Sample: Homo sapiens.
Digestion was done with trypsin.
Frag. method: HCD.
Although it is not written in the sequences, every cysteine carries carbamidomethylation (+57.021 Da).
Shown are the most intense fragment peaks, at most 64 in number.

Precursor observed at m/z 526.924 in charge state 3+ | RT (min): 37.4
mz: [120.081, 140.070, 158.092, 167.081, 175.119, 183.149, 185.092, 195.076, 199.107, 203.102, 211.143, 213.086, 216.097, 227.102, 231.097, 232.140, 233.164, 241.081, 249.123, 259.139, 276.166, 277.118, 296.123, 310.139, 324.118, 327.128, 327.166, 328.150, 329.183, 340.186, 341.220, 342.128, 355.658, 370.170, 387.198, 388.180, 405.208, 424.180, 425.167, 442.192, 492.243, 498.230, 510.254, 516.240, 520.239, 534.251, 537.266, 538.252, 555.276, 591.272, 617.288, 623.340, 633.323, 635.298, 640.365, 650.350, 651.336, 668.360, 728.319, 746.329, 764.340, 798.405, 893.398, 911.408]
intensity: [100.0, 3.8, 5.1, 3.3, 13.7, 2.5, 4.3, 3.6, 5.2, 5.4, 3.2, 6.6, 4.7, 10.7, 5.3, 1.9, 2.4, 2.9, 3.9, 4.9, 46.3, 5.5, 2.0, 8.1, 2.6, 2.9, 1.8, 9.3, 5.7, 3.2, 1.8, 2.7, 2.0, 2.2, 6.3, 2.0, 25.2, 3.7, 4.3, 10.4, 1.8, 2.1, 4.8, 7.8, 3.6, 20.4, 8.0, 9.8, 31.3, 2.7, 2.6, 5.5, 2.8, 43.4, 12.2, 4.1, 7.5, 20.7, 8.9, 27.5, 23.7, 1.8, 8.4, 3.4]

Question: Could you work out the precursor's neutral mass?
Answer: The value is 1577.750 Da, the product of (m/z − 1.00728) and 3.

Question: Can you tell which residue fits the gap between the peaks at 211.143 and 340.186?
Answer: The match is glutamate (E): gap 129.043, residue mass 129.043.

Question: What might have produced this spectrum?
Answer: LPETNLFETEETR
How sure: 0.99

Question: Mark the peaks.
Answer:
y1 +R 175.119
y2 +T 276.166
y3 +E 405.208
y4 +E 534.251
y5 +T 635.298
y6 +E 764.340
y7 +F 911.408
b2 +LP 211.143
b3 +E 340.186
b5 +TN 555.276
b6 +L 668.360
y1-NH3 158.092
y2-NH3 259.139
y3-H2O 387.198
y3-NH3 388.180
y4-H2O 516.240
y5-H2O 617.288
y6-H2O 746.329
y7-H2O 893.398
b5-H2O 537.266
b5-NH3 538.252
b6-H2O 650.350
b6-NH3 651.336
b7-NH3 798.405
a2 183.149
a6 640.365
internal PE-CO 199.107
internal ET-CO 203.102
internal ET-H2O 213.086
internal TN 216.097
internal PE 227.102
internal ET 231.097
internal FE-CO 249.123
internal FE 277.118
internal PET-H2O 310.139
internal PET 328.150
internal TNL 329.183
internal PETN 442.192
F immonium 120.081

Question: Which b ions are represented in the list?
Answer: b2, b3, b5 and b6.

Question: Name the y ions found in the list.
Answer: y1, y2, y3, y4, y5, y6 and y7.

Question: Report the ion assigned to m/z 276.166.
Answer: At m/z 276.166: y2, corresponding to the last 2 residues (TR), charge 1+.